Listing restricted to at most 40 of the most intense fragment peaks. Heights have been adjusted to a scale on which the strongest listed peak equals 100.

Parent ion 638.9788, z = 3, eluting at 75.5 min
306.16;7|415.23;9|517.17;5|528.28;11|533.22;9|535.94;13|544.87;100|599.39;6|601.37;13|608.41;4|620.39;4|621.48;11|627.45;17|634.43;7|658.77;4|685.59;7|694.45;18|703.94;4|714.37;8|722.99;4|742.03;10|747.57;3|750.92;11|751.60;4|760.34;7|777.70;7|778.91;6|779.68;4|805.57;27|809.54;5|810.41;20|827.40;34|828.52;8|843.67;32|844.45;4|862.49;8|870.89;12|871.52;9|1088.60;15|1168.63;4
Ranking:
#1 DNNALADIPEDLTNLMR [0.99]
Modified residues: none; Share of listed intensity explained: 79%; Order not fixed by the main ion series: D1-N2, N3-A4, P9-E10, N14-L15
Fragment matches:
306.16;7 [y2]|415.23;9 [b4]|517.17;5 [?]|528.28;11 [b5]|533.22;9 [y4]|535.94;13 [y9-H2O²⁺]|544.87;100 [y9²⁺]|599.39;6 [b6]|601.37;13 [y10²⁺]|608.41;4 [?]|620.39;4 [?]|621.48;11 [?]|627.45;17 [?]|634.43;7 [y5]|658.77;4 [y11²⁺]|685.59;7 [?]|694.45;18 [y12²⁺]|703.94;4 [?]|714.37;8 [b7]|722.99;4 [?]|742.03;10 [y13-H2O²⁺]|747.57;3 [y6]|750.92;11 [y13²⁺]|751.60;4 [?]|760.34;7 [?]|777.70;7 [?]|778.91;6 [?]|779.68;4 [?]|805.57;27 [b15²⁺]|809.54;5 [?]|810.41;20 [b8-NH3]|827.40;34 [b8]|828.52;8 [b8+i]|843.67;32 [y15²⁺]|844.45;4 [?]|862.49;8 [y7]|870.89;12 [b16²⁺]|871.52;9 [?]|1088.60;15 [y9]|1168.63;4 [b11]

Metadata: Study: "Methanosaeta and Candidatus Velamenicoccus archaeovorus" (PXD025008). Digestion protease: trypsin. How were the spectra acquired? On LTQ Orbitrap Velos, using CID. Fragment m/z values are accurate only to about 0.5.